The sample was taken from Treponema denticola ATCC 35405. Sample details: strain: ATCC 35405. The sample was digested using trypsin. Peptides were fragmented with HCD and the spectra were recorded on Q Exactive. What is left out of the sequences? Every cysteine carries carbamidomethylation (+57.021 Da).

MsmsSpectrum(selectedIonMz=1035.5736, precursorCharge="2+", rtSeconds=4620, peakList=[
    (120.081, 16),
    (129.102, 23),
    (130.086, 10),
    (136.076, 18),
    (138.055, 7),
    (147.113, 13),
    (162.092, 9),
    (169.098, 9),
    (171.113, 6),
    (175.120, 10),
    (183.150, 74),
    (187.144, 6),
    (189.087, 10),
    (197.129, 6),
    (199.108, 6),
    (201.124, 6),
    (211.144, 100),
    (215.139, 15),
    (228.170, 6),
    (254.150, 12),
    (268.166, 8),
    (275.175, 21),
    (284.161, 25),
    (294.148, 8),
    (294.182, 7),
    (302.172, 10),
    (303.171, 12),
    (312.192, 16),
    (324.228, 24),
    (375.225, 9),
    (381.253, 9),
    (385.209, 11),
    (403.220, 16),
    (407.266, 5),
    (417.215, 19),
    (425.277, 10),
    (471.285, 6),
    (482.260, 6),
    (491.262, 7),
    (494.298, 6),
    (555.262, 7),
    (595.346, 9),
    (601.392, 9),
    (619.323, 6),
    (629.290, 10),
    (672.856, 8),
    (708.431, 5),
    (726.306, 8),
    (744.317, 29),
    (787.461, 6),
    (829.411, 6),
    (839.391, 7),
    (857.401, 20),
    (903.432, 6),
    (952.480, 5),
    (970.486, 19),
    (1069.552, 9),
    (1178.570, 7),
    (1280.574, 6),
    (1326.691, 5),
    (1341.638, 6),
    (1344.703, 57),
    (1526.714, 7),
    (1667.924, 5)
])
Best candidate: TSLTPIIPGSGSTAADLIVEK (strong, 90%)
Mods: none; Chemical formula: C91H156N22O32; Precursor error: +3.4 ppm; Backbone bonds with an ion: 8 of 20; Protein: FlgD/Vpr Ig-like domain-containing protein (TDE_0162, Q73RC8); Residues: 944-964; Species: Treponema denticola; Precursor neutral mass: 2069.133 Da
Labelled peaks: 1344.703 (y14), 284.161 (b3-H2O), 324.228 (internal-PII), 129.102 (y1-H2O), 403.220 (b4), 312.192 (internal-LTP), 147.113 (y1), 385.209 (b4-H2O), 302.172 (b3), 425.277 (internal-LTPI), 130.086 (y1-NH3), 189.087 (b2), 601.392 (y5), 375.225 (y3), 595.346 (b6-H2O), 381.253 (internal-IIPG), 672.856 (y14^2+), 268.166 (internal-IPG), 294.182 (internal-LTP-H2O), 482.260 (b5-H2O), 787.461 (y7), 471.285 (y4-NH3), 708.431 (b7-H2O), 1326.691 (y14-H2O), 1667.924 (y17)